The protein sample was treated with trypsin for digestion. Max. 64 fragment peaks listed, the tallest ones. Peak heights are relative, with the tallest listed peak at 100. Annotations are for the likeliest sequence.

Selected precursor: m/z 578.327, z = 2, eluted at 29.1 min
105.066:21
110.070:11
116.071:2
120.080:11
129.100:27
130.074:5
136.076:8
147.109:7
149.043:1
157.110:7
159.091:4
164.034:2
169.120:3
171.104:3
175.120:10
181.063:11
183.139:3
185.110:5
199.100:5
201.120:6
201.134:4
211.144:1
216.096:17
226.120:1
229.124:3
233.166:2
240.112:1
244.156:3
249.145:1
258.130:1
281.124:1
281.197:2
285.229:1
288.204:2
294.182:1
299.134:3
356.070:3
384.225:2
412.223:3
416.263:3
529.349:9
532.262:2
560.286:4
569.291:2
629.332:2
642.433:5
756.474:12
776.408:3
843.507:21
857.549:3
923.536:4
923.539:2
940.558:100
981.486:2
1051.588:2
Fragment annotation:
| m/z | ion |
|---|---|
| 175.120 | y1 +R |
| 288.204 | y2 +L |
| 416.263 | y3 +Q |
| 529.349 | y4 +L |
| 642.433 | y5 +L |
| 756.474 | y6 +N |
| 843.507 | y7 +S |
| 940.558 | y8 +P |
| 216.096 | b2 +SQ |
| 157.110 | y1-18 |
| 923.536 | y8-17 |
| 1051.588 | y9-17 |
| 226.120 | int. QP |
| 281.124 | int. PSN-18 |
| 299.134 | int. PSN |
| 412.223 | int. PSNL |
Candidate: SQPSNLLQLR 99%
Calculated mass: 1154.6408 Da | Matched intensity: 52% | Backbone bonds with an ion: 8 of 9 | Neutral mass: 1154.639 Da | Peptide ends: one end was not made by the enzyme | Order not shown by the fragments: S1-Q2